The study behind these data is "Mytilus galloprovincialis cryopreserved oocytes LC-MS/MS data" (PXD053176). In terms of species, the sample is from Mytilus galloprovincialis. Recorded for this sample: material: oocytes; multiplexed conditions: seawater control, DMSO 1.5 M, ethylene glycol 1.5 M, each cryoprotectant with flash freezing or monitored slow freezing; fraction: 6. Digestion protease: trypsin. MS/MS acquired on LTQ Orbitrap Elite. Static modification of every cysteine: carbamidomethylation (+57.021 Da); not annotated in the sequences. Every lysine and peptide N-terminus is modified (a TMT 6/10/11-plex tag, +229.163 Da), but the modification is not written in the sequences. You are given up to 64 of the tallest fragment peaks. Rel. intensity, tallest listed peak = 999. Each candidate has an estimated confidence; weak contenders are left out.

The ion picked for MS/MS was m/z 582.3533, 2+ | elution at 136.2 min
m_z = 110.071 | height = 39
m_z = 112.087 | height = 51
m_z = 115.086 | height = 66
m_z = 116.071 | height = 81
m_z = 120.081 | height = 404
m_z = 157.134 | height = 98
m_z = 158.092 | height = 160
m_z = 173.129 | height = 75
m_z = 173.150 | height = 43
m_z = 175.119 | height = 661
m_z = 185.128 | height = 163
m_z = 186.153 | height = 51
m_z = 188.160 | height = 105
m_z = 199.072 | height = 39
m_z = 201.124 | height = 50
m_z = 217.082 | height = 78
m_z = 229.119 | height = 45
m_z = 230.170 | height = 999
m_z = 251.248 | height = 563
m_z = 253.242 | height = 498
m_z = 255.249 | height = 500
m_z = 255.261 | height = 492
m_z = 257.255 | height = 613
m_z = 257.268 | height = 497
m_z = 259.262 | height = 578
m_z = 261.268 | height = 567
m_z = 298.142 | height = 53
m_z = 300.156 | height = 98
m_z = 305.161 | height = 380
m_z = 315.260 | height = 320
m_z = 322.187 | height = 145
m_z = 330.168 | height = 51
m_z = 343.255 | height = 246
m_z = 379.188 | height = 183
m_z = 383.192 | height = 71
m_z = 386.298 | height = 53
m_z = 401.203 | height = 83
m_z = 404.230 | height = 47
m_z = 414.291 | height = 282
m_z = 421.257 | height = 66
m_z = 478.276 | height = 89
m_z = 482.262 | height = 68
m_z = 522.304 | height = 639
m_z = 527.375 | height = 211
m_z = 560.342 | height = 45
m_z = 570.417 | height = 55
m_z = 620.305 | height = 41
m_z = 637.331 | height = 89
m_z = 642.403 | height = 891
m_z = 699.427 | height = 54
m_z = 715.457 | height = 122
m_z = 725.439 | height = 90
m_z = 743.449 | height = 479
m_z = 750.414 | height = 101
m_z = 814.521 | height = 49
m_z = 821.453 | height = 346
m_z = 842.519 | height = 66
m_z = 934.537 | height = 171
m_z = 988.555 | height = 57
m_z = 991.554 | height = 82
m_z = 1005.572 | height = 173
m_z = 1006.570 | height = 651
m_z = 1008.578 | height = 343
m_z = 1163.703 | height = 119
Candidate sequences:
1. IALDTVFR (99%)
Modified residues: only the fixed ones
Calculated mass: 1162.6913 Da
Intensity explained: 50%
Cleavages seen: 7 of 7
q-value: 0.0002
Observed mass: 1162.692 Da
Identified fragments:
112.09	imm(R-NH3)
120.08	imm(F)
158.09	y1-NH3
175.12	y1
230.17	intact tag
300.16	ALD internal
305.16	y2-NH3
315.26	a1
322.19	y2
330.17	LDT internal
343.26	b1
386.30	a2
401.20	ALDT internal
404.23	y3-NH3
414.29	b2
421.26	y3
522.30	y4
527.38	b3
620.31	y5-NH3
637.33	y5
642.40	b4
715.46	a5
725.44	b5-H2O
743.45	b5
750.41	y6
814.52	a6
821.45	y7
842.52	b6
1163.70	parent